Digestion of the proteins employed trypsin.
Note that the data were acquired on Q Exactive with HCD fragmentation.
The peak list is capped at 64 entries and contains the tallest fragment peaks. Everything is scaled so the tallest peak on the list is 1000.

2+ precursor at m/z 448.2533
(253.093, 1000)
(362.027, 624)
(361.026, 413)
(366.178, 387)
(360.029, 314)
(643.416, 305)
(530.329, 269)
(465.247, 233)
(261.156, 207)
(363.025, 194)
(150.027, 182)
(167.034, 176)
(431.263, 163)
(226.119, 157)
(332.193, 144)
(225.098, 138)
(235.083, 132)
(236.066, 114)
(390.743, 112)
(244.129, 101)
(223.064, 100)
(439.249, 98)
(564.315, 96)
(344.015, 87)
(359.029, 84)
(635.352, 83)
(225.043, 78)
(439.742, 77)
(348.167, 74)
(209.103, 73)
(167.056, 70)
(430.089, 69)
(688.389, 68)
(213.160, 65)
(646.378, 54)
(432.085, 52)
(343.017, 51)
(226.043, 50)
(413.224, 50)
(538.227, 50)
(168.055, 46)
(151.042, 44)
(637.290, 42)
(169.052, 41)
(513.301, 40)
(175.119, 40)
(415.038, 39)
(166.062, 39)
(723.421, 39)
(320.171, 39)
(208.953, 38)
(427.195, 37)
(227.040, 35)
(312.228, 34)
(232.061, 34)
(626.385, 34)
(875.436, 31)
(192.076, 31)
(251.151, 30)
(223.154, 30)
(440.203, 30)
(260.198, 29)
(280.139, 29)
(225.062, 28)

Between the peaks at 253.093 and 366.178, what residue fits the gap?
The distance between the peaks is 113.085, which fits the residue mass of leucine or isoleucine (L/I), 113.084.

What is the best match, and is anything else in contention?
  DHIVVANK (almost certain)

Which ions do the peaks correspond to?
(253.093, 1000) [b2]
(362.027, 624) [unassigned]
(361.026, 413) [unassigned]
(366.178, 387) [b3]
(360.029, 314) [unassigned]
(643.416, 305) [y6]
(530.329, 269) [y5]
(465.247, 233) [b4]
(261.156, 207) [y2]
(363.025, 194) [unassigned]
(150.027, 182) [unassigned]
(167.034, 176) [unassigned]
(431.263, 163) [y4]
(226.119, 157) [unassigned]
(332.193, 144) [y3]
(225.098, 138) [a2]
(235.083, 132) [b2-H2O]
(236.066, 114) [unassigned]
(390.743, 112) [y7++]
(244.129, 101) [y2-NH3]
(223.064, 100) [unassigned]
(439.249, 98) [prec-H2O++]
(564.315, 96) [b5]
(344.015, 87) [unassigned]
(359.029, 84) [unassigned]
(635.352, 83) [b6]
(225.043, 78) [unassigned]
(439.742, 77) [prec-NH3++]
(348.167, 74) [b3-H2O]
(209.103, 73) [unassigned]
(167.056, 70) [unassigned]
(430.089, 69) [unassigned]
(688.389, 68) [unassigned]
(213.160, 65) [int IV]
(646.378, 54) [unassigned]
(432.085, 52) [unassigned]
(343.017, 51) [unassigned]
(226.043, 50) [unassigned]
(413.224, 50) [unassigned]
(538.227, 50) [unassigned]
(168.055, 46) [unassigned]
(151.042, 44) [unassigned]
(637.290, 42) [unassigned]
(169.052, 41) [unassigned]
(513.301, 40) [y5-NH3]
(175.119, 40) [unassigned]
(415.038, 39) [unassigned]
(166.062, 39) [unassigned]
(723.421, 39) [unassigned]
(320.171, 39) [unassigned]
(208.953, 38) [unassigned]
(427.195, 37) [unassigned]
(227.040, 35) [unassigned]
(312.228, 34) [int IVV]
(232.061, 34) [unassigned]
(626.385, 34) [y6-NH3]
(875.436, 31) [unassigned]
(192.076, 31) [unassigned]
(251.151, 30) [int HI]
(223.154, 30) [int HI-CO]
(440.203, 30) [unassigned]
(260.198, 29) [unassigned]
(280.139, 29) [unassigned]
(225.062, 28) [unassigned]

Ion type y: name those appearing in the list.
y2, y3, y4, y5, y6 and y7.

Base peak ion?
That's b2 at m/z 253.093, in other words the first 2 residues (DH), charge 1+.